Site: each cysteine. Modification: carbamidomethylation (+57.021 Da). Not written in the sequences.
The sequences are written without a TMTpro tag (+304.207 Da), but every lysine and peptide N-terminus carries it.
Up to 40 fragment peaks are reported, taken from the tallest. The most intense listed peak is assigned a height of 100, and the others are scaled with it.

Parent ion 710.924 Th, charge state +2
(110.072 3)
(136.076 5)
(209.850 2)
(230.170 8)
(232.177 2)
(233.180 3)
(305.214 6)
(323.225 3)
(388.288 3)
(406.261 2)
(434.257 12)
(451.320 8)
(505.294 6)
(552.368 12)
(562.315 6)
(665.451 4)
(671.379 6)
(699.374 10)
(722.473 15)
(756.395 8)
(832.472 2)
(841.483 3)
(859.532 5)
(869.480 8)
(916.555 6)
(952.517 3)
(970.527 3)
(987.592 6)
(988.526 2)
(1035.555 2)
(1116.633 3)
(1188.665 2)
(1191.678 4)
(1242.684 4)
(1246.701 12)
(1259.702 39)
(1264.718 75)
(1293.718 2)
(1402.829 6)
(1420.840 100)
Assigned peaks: y_1 +K = 451.320, y_2 +T = 552.368, y_3 +I = 665.451, y_4 +G = 722.473, y_5 +H = 859.532, y_6 +G = 916.555, y_7 +A = 987.592, b_1 +E = 434.257, b_2 +A = 505.294, b_3 +G = 562.315, b_4 +H = 699.374, b_5 +G = 756.395, b_6 +I = 869.480, b_7 +T = 970.527, b_7-H2O = 952.517, a_1 = 406.261, a_4 = 671.379, a_6 = 841.483, prec = 1420.840, imm. H = 110.072, cleaved tag = 305.214
Top hit: EAGHGITK
Conf.: 0.99
Modified residues: only the fixed ones
Monoisotopic mass: 1419.8331 Da
Intensity explained: 57%
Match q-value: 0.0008
Protein match: Calcium-transporting ATPase (ATP2B4, A0A9F5IN79)
Protein's organism: Python bivittatus
Order taken from the database: none

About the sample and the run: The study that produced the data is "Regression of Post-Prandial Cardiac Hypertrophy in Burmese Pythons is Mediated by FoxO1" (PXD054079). In terms of species, the sample is from Python bivittatus. The sample: material: heart ventricle tissue; mixed: pooled feeding timepoints (TMT multiplex). Cleavage enzyme: trypsin. Spectra were acquired on Q Exactive HF-X. These are deconvoluted peaks, so an ion of higher charge, the precursor included, can appear at its 1+ m/z.